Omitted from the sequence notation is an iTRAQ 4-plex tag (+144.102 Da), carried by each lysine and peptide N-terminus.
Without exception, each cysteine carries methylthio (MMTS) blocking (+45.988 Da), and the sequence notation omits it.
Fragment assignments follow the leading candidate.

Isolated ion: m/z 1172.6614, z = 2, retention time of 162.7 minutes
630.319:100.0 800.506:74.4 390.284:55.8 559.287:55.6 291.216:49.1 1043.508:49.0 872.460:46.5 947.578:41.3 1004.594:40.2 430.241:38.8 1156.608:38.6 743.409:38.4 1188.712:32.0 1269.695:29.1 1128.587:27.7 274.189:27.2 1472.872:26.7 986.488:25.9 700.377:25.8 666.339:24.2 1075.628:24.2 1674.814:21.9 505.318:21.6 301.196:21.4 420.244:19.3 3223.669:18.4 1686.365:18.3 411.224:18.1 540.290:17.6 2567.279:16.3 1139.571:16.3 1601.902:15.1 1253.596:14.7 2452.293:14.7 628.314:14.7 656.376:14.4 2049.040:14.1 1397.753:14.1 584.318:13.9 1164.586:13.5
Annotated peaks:
| m/z | ion |
|---|---|
| 291.216 | y1 +K |
| 390.284 | y2 +V |
| 505.318 | y3 +D |
| 800.506 | y6 +PVV |
| 947.578 | y7 +F |
| 1004.594 | y8 +G |
| 1075.628 | y9 +A |
| 1188.712 | y10 +I |
| 1472.872 | y13 +NGI |
| 1601.902 | y14 +E |
| 301.196 | b2 +GV |
| 430.241 | b3 +E |
| 559.287 | b4 +E |
| 630.319 | b5 +A |
| 743.409 | b6 +L |
| 872.460 | b7 +E |
| 986.488 | b8 +N |
| 1043.508 | b9 +G |
| 1156.608 | b10 +I |
| 1269.695 | b11 +I |
| 1397.753 | b13 +AG |
| 274.189 | y1-17 |
| 1139.571 | b10-17 |
| 411.224 | PVVD internal |
Suggested sequence: GVEEALENGIIAGFPVVDVK - confident
Modifications: only the fixed ones
Molecular formula: C101[13C]6H174N24[15N]2O32
Monoisotopic mass: 2343.2929 Da
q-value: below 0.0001
Taxon: Acidithiobacillus ferrooxidans
Order not shown by the fragments: G1-V2, P15-V17

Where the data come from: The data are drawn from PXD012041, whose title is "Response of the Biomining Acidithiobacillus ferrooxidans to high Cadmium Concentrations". Species: Acidithiobacillus ferrooxidans ATCC 53993. Recorded for this sample: strain: ATCC 53993; material: cells; itraq mix: control (114), adapted to 100 mM CdSO4 (115), 60 min shock in 75 mM CdSO4 (116). Cleavage enzyme: trypsin. Spectrometer: TripleTOF 5600.